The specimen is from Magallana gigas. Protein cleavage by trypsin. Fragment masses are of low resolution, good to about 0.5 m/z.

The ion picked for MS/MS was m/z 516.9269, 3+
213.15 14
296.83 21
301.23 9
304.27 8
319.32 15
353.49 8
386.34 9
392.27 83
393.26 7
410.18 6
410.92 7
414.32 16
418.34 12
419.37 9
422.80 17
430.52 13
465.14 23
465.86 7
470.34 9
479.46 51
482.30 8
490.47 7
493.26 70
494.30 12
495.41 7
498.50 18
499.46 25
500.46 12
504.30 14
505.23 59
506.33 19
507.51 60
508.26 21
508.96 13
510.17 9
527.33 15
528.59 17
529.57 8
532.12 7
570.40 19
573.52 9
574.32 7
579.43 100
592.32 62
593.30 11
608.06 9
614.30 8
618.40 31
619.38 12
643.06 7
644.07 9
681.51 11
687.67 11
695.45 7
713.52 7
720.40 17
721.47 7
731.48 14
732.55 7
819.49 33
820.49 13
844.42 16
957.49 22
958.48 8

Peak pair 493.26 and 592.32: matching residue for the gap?
Observed difference: 99.06. Matching residue: valine (V). Residue mass: 99.07.

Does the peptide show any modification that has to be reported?
Yep: carbamidomethylation on C13.

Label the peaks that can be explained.
- b11 2+, 579.43
- y3, 392.27
- y4, 493.26
- y5, 592.32
- b9 2+, 479.46
- b9, 957.49
- y5 2+, 296.83
- b11-H2O 2+, 570.40
- b8 2+, 422.80
- b8, 844.42
- b5-H2O, 527.33
- y4 13C, 494.30
- y5 13C, 593.30
- b12 2+, 608.06
- b9-H2O 2+, 470.34
- b9 13C, 958.48
- y3 13C, 393.26

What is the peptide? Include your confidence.
  AKDTEADLIVTGC(cam)R	99%